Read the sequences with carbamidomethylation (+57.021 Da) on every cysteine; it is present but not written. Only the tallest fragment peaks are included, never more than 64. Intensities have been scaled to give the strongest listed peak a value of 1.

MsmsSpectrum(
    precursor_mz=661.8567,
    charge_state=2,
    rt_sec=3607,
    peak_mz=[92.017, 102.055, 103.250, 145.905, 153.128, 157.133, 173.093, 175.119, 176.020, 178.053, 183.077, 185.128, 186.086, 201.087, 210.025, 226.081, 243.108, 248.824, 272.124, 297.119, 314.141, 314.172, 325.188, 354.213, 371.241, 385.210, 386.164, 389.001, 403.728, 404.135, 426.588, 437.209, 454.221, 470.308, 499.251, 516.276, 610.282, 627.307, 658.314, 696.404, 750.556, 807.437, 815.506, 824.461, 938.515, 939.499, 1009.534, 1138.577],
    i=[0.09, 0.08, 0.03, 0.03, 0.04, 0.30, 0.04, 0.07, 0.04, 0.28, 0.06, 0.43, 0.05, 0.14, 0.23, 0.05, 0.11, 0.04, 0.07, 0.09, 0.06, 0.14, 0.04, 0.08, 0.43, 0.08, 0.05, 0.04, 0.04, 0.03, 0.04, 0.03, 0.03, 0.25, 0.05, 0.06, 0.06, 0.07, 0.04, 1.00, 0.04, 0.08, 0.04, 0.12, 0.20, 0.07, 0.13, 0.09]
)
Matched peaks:
  175.119 y1
  371.241 y3
  470.308 y4
  696.404 y6
  824.461 y7
  938.515 y8
  1009.534 y9
  1138.577 y10
  185.128 b2
  314.172 b3
  385.210 b4
  499.251 b5
  627.307 b6
  354.213 y3-17
  807.437 y7-17
  403.728 y7-18(2+)
  610.282 b6-17
  157.133 a2
  173.093 int(AE-28)
  183.077 int(AE-18)
  186.086 int(AN)
  201.087 int(AE)
  243.108 int(NQ)
  272.124 int(AEA)
  386.164 int(AEAN)
  102.055 immonium E
Putative peptide: LAEANQPEVPVR
Match probability: 0.99
Lower-ranked matches: none
Mods: none; Calculated monoisotopic mass: 1321.6990 Da; Protein match: Uncharacterized protein (CHLRE_16g684950v5, A8IS96); Residues: 52-63; Taxon: Chlamydomonas reinhardtii; Measured neutral mass: 1321.699 Da; Residues whose order the peaks leave open: L1-A2, P7-E8, P10-V11

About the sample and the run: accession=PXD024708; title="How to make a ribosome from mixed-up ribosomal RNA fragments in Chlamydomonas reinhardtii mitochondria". Sample source (organism): Chlamydomonas reinhardtii. Peptides were produced with trypsin as the protease. MS/MS acquired on Q Exactive.